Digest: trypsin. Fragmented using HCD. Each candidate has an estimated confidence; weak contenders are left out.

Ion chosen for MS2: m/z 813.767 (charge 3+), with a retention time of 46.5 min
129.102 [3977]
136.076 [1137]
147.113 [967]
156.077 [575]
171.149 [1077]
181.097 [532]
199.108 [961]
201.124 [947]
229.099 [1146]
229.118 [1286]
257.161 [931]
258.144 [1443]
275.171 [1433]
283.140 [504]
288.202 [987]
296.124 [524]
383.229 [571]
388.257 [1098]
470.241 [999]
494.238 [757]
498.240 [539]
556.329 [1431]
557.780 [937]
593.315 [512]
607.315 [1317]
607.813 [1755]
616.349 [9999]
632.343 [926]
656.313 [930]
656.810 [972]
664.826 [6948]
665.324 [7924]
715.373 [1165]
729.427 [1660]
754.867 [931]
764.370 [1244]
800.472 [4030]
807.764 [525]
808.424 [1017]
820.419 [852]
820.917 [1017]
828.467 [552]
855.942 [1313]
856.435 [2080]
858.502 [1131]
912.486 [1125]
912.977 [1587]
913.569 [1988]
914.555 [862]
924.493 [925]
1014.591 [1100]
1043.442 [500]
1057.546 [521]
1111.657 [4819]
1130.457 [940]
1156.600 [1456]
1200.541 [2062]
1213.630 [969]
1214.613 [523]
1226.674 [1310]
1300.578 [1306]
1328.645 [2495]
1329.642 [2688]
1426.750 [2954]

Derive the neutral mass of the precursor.
Using (m/z − 1.00728) × 3, the mass is 2438.279 Da.

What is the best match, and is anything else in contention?
KSLEERENAGVDPTLAIPMIQK
Posterior probability: 99%

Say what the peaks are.
129.102 is y1-H2O, 147.113 is y1, 199.108 is b2-NH3, 201.124 is internal SL, 229.099 is internal PM, 257.161 is y2-H2O, 258.144 is y2-NH3, 275.171 is y2, 383.229 is internal PTLA, 388.257 is y3, 470.241 is internal PMIQ, 556.329 is y10²⁺, 557.780 is b10²⁺, 607.315 is b11²⁺, 607.813 is b11²⁺ iso1, 616.349 is y5, 656.313 is b12-NH3²⁺, 656.810 is b12-NH3²⁺ iso1, 664.826 is b12²⁺, 665.324 is b12²⁺ iso1, 729.427 is y6, 754.867 is b14-H2O²⁺, 800.472 is y7, 807.764 is precursor-H2O³⁺, 820.419 is b15²⁺, 820.917 is b15²⁺ iso1, 855.942 is b16²⁺, 912.486 is b17²⁺, 913.569 is y8, 1014.591 is y9, 1057.546 is b9, 1111.657 is y10, 1213.630 is b11, 1226.674 is y11, 1328.645 is b12, 1329.642 is b12 iso1

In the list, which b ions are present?
b9, b10, b11, b12, b15, b16 and b17.

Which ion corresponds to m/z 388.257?
m/z 388.257 is y3: the last 3 residues (IQK), charge 1+.

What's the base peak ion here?
m/z 616.349 = y5; the last 5 residues (PMIQK), charge 1+.

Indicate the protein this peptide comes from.
G-patch domain and KOW motifs-containing protein (GPKOW, Q92917), residues 114 to 135.